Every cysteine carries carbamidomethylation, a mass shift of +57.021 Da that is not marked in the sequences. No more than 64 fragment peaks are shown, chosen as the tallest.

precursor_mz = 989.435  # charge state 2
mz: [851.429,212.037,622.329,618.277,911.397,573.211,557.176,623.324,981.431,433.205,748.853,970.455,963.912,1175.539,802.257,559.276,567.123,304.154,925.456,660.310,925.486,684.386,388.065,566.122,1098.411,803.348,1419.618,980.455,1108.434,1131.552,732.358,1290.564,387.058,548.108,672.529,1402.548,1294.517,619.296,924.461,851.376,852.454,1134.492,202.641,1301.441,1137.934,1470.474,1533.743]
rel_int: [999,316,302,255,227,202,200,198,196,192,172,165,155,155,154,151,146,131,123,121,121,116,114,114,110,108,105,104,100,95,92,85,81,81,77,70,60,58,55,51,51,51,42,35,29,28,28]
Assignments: {"y3 +EER": 433.21, "y10": 1175.54, "y11 +D": 1290.56, "y12 +E": 1419.62, "y16++": 911.40, "b6": 559.28, "b8 +ED": 803.35}
Ranked matches:
  VGVSTDEDNSENIANEER: 0.90
Modifications: none
Explained intensity: 15%
Backbone bonds with an ion: 5 of 17
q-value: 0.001
Source protein: Uncharacterized protein (NEF87_003775, A0ABY6HVG4)
Location: 68-85
Precursor neutral mass: 1976.855 Da

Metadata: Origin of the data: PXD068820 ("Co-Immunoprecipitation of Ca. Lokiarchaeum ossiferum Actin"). The sample originates from Candidatus Lokiarchaeum ossiferum. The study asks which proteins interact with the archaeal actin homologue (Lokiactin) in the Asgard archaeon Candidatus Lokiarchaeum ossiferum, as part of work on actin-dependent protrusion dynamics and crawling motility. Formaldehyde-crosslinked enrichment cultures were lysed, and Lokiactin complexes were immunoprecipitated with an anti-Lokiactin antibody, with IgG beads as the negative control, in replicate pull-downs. The enzyme used for digestion was trypsin. These spectra were measured on timsTOF HT.